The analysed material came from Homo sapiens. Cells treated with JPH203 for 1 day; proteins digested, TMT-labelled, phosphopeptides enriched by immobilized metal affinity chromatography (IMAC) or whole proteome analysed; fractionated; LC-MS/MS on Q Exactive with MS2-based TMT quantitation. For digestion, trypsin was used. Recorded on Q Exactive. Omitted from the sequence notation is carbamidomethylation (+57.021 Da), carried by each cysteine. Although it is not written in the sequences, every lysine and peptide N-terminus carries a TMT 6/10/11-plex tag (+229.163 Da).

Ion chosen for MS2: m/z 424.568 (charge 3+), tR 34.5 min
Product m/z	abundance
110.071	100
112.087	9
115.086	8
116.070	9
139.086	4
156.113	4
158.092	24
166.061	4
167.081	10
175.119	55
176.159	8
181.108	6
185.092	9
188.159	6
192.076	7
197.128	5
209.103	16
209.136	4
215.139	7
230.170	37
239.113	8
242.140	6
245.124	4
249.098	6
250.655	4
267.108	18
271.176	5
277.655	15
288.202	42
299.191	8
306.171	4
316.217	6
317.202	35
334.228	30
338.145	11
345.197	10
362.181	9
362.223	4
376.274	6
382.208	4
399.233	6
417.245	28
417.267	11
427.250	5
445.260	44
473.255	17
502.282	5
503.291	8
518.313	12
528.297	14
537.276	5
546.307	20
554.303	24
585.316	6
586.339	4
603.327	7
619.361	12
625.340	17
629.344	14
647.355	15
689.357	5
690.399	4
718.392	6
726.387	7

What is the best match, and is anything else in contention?
SQTTAHELR (0.99)

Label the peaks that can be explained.
Imm-H 110.071, Imm-R-NH3 112.087, y1-NH3 158.092, y1 175.119, internal-AH-CO 181.108, internal-AH 209.103, cleaved tag 230.170, internal-HE-CO 239.113, internal-HE-H2O 249.098, internal-HE 267.108, y2-NH3 271.176, y4(2+) 277.655, y2 288.202, b1 317.202, internal-AHE 338.145, y3-H2O 399.233, y3 417.245, a2 417.267, b2-H2O 427.250, b2 445.260, a3 518.313, b3-H2O 528.297, y4-NH3 537.276, b3 546.307, y4 554.303, a4 619.361, y5 625.340, b4-H2O 629.344, b4 647.355, a5 690.399, b5 718.392, y6 726.387